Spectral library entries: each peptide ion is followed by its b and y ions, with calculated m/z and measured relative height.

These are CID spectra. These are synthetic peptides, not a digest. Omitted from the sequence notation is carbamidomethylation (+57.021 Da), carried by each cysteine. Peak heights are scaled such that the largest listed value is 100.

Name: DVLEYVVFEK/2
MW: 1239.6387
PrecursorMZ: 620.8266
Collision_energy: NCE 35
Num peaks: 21
215.103 29 b(2)
276.155 7 y(2)
311.184 1 y(5)++
328.187 23 b(3)
392.716 1 y(6)++
423.224 77 y(3)
457.229 35 b(4)
457.237 35 y(7)++
513.779 78 y(8)++
522.292 44 y(4)
563.313 2 y(9)++
620.293 1 b(5)
621.361 1 y(5)
719.361 37 b(6)
784.424 87 y(6)
818.429 58 b(7)
913.467 73 y(7)
965.498 10 b(8)
1026.551 100 y(8)
1094.540 12 b(9)
1125.619 1 y(9)

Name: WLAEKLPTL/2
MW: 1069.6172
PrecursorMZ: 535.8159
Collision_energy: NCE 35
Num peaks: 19
233.150 6 y(2)
286.194 1 y(5)++
300.171 32 b(2)
330.202 20 y(3)
371.208 11 b(3)
371.218 11 b(6)++
386.234 4 y(7)++
419.745 6 b(7)++
443.286 9 y(4)
470.269 100 b(8)++
500.250 12 b(4)
571.381 11 y(5)
628.345 3 b(5)
700.424 11 y(6)
741.429 18 b(6)
771.461 92 y(7)
838.482 6 b(7)
884.545 8 y(8)
939.530 13 b(8)

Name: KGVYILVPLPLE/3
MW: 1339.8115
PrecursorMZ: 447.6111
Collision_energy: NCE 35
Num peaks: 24
143.100 1 b(3)++
148.060 30 y(1)
186.124 25 b(2)
261.145 14 y(2)
281.173 3 b(5)++
285.192 24 b(3)
337.715 24 b(6)++
358.197 17 y(3)
387.250 93 b(7)++
435.776 22 b(8)++
448.255 3 b(4)
471.281 8 y(4)
492.318 5 b(9)++
540.844 29 b(10)++
561.340 14 b(5)
568.334 100 y(5)
597.386 88 b(11)++
667.403 10 y(6)
674.424 57 b(6)
773.492 15 b(7)
780.487 5 y(7)
870.545 1 b(8)
983.629 2 b(9)
1080.682 1 b(10)

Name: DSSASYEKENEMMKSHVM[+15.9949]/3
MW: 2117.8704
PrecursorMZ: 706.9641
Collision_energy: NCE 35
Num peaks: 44
203.066 1 b(2)
245.110 1 y(4)++
265.122 7 y(2)
290.098 2 b(3)
309.157 1 y(5)++
361.135 2 b(4)
374.678 3 y(6)++
402.181 3 y(3)
440.198 8 y(7)++
448.167 2 b(5)
489.213 9 y(4)
499.209 1 b(9)++
504.719 2 y(8)++
556.231 1 b(10)++
561.741 8 y(9)++
617.308 16 y(5)
620.752 6 b(11)++
626.262 5 y(10)++
686.272 30 b(12)++
690.309 19 y(11)++
740.273 3 b(7)
748.348 21 y(6)
754.831 17 y(12)++
815.840 1 b(14)++
836.362 38 y(13)++
859.356 3 b(15)++
868.368 2 b(8)
879.878 100 y(14)++
915.397 37 y(15)++
927.885 35 b(16)++
958.913 33 y(16)++
977.419 39 b(17)++
997.411 5 b(9)
1002.429 1 y(17)++
1008.431 3 y(8)
1111.454 2 b(10)
1122.474 2 y(9)
1240.496 6 b(11)
1251.517 1 y(10)
1371.537 2 b(12)
1379.612 1 y(11)
1502.577 1 b(13)
1508.654 1 y(12)
1630.672 1 b(14)

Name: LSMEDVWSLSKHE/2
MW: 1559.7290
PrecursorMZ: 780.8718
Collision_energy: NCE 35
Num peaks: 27
285.119 29 y(2)
332.164 1 b(3)
413.214 9 y(3)
461.206 4 b(4)
493.259 3 y(8)++
500.246 27 y(4)
550.772 4 y(9)++
576.233 15 b(5)
613.330 18 y(5)
615.293 14 y(10)++
675.302 17 b(6)
680.814 77 y(11)++
700.362 67 y(6)
707.345 34 b(12)++
724.330 45 y(12)++
861.381 14 b(7)
886.442 100 y(7)
948.413 10 b(8)
985.510 41 y(8)
1061.497 8 b(9)
1100.537 36 y(9)
1148.529 4 b(10)
1229.580 16 y(10)
1276.624 9 b(11)
1360.620 8 y(11)
1413.683 1 b(12)
1447.652 2 y(12)

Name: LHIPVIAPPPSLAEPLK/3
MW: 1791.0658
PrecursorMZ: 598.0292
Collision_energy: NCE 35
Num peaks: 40
179.128 1 y(3)++
231.147 1 b(4)++
251.150 1 b(2)
260.197 1 y(2)
279.168 1 y(5)++
280.681 1 b(5)++
337.223 1 b(6)++
357.250 1 y(3)
364.234 1 b(3)
372.742 6 b(7)++
379.226 1 y(7)++
421.268 7 b(8)++
427.753 1 y(8)++
461.287 1 b(4)
469.795 3 b(9)++
476.279 3 y(9)++
486.292 1 y(4)
518.321 1 b(10)++
524.805 100 y(10)++
557.329 1 y(5)
560.324 12 y(11)++
560.355 12 b(5)
561.837 1 b(11)++
618.379 1 b(12)++
653.898 1 b(13)++
666.400 1 y(13)++
670.413 1 y(6)
673.440 6 b(6)
714.927 1 y(14)++
744.477 42 b(7)
757.445 1 y(7)
771.469 1 y(15)++
841.529 1 b(8)
854.498 4 y(8)
938.582 1 b(9)
951.551 8 y(9)
1048.604 8 y(10)
1119.641 1 y(11)
1122.667 1 b(11)
1232.725 1 y(12)

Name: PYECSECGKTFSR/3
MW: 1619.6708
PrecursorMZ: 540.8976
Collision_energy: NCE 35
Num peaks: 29
175.119 1 y(1)
205.113 1 y(3)++
255.637 1 y(4)++
261.123 16 b(2)
262.151 5 y(2)
319.685 1 y(5)++
348.195 2 y(6)++
390.166 9 b(3)
409.219 6 y(3)
492.732 4 y(8)++
510.267 25 y(4)
536.248 1 y(9)++
550.197 3 b(4)
556.213 1 b(9)++
606.737 1 b(10)++
616.263 53 y(10)++
637.229 2 b(5)
638.362 3 y(5)
695.383 8 y(6)
723.787 1 b(12)++
762.316 100 y(12)++
766.271 4 b(6)
855.414 6 y(7)
926.302 1 b(7)
983.323 1 b(8)
984.457 2 y(8)
1071.489 2 y(9)
1111.418 1 b(9)
1231.519 1 y(10)

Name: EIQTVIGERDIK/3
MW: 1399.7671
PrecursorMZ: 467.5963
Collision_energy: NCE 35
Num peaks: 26
147.113 1 y(1)
188.116 1 y(3)++
243.134 2 b(2)
260.197 17 y(2)
266.166 1 y(4)++
330.687 1 y(5)++
359.198 19 y(6)++
371.193 1 b(3)
375.224 1 y(3)
415.740 44 y(7)++
472.240 1 b(4)
513.783 1 b(9)++
515.798 100 y(9)++
531.325 1 y(4)
571.296 15 b(10)++
571.309 15 b(5)
579.828 30 y(10)++
627.838 1 b(11)++
636.370 1 y(11)++
660.367 1 y(5)
684.393 1 b(6)
717.389 1 y(6)
741.414 1 b(7)
830.473 1 y(7)
870.457 1 b(8)
929.541 1 y(8)

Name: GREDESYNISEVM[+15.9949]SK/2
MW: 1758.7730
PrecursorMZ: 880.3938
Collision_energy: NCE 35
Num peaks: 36
343.172 3 b(3)
381.180 18 y(3)
405.207 1 y(7)++
419.172 1 b(7)++
458.199 54 b(4)
462.229 3 y(8)++
476.194 2 b(8)++
480.249 33 y(4)
543.760 1 y(9)++
576.252 4 b(10)++
587.242 29 b(5)
587.276 29 y(10)++
609.291 12 y(5)
640.773 6 b(11)++
651.798 1 y(11)++
674.274 9 b(6)
690.307 6 b(12)++
696.323 52 y(6)
763.825 3 b(13)++
807.341 4 b(14)++
809.407 21 y(7)
837.337 27 b(7)
851.883 6 y(14)++
923.450 17 y(8)
951.380 37 b(8)
1064.464 92 b(9)
1086.514 7 y(9)
1151.496 29 b(10)
1173.546 27 y(10)
1280.539 100 b(11)
1302.588 33 y(11)
1379.607 80 b(12)
1417.615 6 y(12)
1526.643 25 b(13)
1546.658 5 y(13)
1613.675 6 b(14)